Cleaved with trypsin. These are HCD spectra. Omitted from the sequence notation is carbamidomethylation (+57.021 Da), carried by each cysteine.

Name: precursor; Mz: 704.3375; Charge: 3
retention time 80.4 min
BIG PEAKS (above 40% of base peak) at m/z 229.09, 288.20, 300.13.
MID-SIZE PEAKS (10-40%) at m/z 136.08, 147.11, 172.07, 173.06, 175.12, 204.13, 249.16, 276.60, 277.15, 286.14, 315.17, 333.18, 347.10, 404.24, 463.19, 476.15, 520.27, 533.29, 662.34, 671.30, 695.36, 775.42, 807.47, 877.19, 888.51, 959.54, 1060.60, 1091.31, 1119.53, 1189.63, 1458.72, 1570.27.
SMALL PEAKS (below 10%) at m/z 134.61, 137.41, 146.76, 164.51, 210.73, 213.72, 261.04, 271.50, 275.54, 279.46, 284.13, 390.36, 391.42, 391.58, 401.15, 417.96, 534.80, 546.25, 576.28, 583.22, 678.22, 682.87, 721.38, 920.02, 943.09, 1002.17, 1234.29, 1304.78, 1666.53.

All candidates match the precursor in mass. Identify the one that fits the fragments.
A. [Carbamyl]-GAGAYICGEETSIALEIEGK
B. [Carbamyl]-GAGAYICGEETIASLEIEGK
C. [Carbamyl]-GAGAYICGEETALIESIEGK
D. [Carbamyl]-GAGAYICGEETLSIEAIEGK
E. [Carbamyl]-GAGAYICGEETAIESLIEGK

Chosen: C ([Carbamyl]-GAGAYICGEETALIESIEGK). Series b and y, matched ions: 11 for A, 12 for B, 15 for C, 11 for D and 13 for E.

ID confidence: 0.99
Interpreted peaks: 229.09 b3 | 300.13 b4 | 662.34 y6 | 775.42 y7 | 172.07 b2 | 136.08 immonium Y | 315.17 y3-H2O | 204.13 y2 | 888.51 y8 | 333.18 y3 | 463.19 b5 | 249.16 YI-CO internal | 959.54 y9 | 476.15 CGEE internal | 1060.60 y10 | 533.29 y5 | 1189.63 y11 | 347.10 CGE internal | 147.11 y1 | 277.15 YI internal | 576.28 b6